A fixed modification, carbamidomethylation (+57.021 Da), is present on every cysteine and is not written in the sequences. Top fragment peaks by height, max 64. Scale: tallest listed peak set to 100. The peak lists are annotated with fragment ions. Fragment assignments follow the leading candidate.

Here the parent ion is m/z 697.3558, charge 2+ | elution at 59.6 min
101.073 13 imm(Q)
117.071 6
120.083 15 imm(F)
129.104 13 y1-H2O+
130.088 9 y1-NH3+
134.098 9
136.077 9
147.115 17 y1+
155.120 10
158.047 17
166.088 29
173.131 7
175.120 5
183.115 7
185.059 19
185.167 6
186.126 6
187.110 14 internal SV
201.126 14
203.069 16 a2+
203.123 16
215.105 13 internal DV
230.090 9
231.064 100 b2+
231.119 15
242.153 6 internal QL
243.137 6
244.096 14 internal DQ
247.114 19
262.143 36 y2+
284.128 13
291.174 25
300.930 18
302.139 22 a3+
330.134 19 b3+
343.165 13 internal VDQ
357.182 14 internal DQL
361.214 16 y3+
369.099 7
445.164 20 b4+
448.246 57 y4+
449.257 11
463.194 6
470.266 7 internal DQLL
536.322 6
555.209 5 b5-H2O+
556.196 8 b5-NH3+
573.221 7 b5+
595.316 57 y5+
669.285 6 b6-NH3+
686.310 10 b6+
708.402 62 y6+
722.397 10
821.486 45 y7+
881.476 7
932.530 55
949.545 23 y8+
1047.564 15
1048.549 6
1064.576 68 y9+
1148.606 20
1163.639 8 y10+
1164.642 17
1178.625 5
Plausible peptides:
- N[+0.9840]DVDQLLFSVDK - secure, 98%
Modifications: deamidation on N1
Theoretical neutral mass: 1392.6773 Da
Mass error: +14.2 ppm
Share of listed intensity explained: 63%
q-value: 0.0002
Neutral mass: 1392.697 Da

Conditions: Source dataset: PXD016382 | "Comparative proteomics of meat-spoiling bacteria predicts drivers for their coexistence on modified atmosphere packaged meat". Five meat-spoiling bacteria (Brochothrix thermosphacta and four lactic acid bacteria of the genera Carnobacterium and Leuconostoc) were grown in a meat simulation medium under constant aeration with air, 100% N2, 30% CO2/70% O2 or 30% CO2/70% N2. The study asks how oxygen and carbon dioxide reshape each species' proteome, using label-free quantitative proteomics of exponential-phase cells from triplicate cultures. Experimental condition: material: bacterial cells; medium: meat simulation medium; time: exponential growth phase. Enzymatic digestion was performed using trypsin. Spectra from Q Exactive HF-X, fragmentation method HCD.